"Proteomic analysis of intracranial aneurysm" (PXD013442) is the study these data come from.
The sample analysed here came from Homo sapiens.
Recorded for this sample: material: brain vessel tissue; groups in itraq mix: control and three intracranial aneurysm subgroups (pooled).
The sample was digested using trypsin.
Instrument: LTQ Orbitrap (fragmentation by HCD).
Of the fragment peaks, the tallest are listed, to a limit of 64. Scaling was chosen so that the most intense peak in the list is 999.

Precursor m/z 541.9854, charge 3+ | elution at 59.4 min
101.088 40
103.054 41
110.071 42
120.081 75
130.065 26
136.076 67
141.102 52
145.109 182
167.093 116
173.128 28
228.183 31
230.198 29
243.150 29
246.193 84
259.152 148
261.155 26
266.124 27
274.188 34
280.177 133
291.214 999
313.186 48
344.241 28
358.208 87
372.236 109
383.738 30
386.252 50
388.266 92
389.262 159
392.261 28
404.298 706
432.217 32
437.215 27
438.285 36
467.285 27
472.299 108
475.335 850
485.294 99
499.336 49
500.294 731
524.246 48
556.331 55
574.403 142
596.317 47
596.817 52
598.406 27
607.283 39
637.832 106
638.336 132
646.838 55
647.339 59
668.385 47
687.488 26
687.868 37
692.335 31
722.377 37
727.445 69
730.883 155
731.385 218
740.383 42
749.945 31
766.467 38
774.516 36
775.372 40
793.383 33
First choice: (itraq4)-LQIVEMPLAH(cam)K(itraq4)
ID confidence: strong, 90%
Molecular formula: C68[13C]6H126N18[15N]2O18S
Mass error: -4.8 ppm
Explained intensity: 25%
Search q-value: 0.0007
Protein: Serpin H1 (SERPINH1, P50454)
Observed mass: 1622.934 Da
Fragment assignments: y1 291.214 | cleaved tag 145.109 | y2 485.294 | b5 727.445 | y3 556.331 | b2 386.252 | b3 499.336 | immonium H 110.071 | y5 766.467 | y1-NH3 274.188 | y5 2+ 383.738 | a1 230.198 | y2 2+ 243.150 | b4 598.406 | y2-H2O 467.285